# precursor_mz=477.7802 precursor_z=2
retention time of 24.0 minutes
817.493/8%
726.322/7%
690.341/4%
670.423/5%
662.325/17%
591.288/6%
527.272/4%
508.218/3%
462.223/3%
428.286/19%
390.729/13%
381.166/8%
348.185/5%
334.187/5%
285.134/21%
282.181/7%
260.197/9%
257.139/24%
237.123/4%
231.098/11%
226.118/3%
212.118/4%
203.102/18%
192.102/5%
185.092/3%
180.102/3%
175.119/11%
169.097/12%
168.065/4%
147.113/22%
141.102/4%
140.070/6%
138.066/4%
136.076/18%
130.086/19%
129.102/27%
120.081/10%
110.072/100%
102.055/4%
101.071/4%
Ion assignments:
110.072 imm H
120.081 imm F
129.102 y1-H2O
130.086 y1-NH3
141.102 int(PA-CO)
147.113 y1
169.097 int(PA)
257.139 a2
260.197 y2
282.181 int(PAI)
285.134 b2
348.185 b6++
381.166 b3-H2O
428.286 y4
527.272 b4
670.423 y6
817.493 y7
Match: HFNKPAIK, very high
Theoretical neutral mass: 953.5447 Da; Error: +1.2 ppm; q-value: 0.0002; From protein: Fructose-1,6-bisphosphate aldolase (cbbA, Q8VW88); Position in protein: 303-310; Organism: Synechococcus elongatus; Observed mass: 953.546 Da; Order not shown by the fragments: N3-K4, P5-A6

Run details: Organism of origin: Synechococcus elongatus PCC 7942 = FACHB-805. The study examines how thylakoid membranes and photosynthetic complexes are formed in the cyanobacterium Synechococcus elongatus PCC 7942. Thylakoid biogenesis was modulated by light: cultures were grown 14 days under growth light or high light, then the high-light culture was moved to low light for 5 days. Thylakoid membrane proteomes were compared across these stages by label-free quantification. Sample conditions: strain: PCC 7942; material: isolated thylakoid membranes; genotype: wild type; medium: BG11; treatment: growth light (40 µmol photons m-2 s-1); time: 14 days. Enzyme: trypsin. Instrument used: Q Exactive.